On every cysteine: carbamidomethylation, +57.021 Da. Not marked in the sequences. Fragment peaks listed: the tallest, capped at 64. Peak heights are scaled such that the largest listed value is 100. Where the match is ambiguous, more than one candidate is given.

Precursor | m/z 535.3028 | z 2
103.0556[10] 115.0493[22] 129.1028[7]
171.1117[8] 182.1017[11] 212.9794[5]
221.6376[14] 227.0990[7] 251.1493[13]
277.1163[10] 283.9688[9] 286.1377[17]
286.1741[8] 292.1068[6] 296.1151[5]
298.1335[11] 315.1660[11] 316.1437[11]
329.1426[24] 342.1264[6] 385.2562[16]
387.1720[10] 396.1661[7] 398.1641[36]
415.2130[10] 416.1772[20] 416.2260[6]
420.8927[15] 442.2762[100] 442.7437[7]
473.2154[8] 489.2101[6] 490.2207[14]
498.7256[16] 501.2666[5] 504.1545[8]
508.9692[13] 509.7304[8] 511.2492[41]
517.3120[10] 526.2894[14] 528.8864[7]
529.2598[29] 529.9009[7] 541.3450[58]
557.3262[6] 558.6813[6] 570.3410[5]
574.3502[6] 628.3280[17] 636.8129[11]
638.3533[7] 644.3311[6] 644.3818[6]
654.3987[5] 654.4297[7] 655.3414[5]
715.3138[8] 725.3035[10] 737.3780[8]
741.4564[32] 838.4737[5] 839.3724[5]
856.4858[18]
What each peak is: 115.0493 -> b1, 171.1117 -> IG internal, 329.1426 -> b3, 398.1641 -> b4-H2O, 416.1772 -> b4, 442.2762 -> y4, 501.2666 -> a5, 511.2492 -> b5-H2O, 526.2894 -> precursor-H2O 2+, 529.2598 -> b5, 541.3450 -> y5, 628.3280 -> b6, 654.4297 -> y6, 741.4564 -> y7, 838.4737 -> b8, 856.4858 -> y8
What it could be:
* [Carbamyl]-AVDSLVPIGR: 0.90
Mods: carbamylation on the N-terminus | Monoisotopic mass: 1068.5928 Da | Bond coverage: 7 of 9 | From protein: ATP synthase F(1) complex subunit alpha, mitochondrial (ATP5F1A, P25705) | Position in protein: 195-204 | Species: Homo sapiens | Observed mass: 1068.591 Da

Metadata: This sample is of Homo sapiens origin. Proteomic effects of CRISPR/Cas9-mediated POR knockdown in the human hepatic cell line HepaRG were studied. Two independent POR knockdown lines were compared with a vector control line using label-free LC-MS/MS, with three biological replicates each. Sample conditions: strain: HepaRG; material: differentiated HepaRG cells. Protease used: trypsin. The instrument was 6550 iFunnel Q-TOF LC/MS.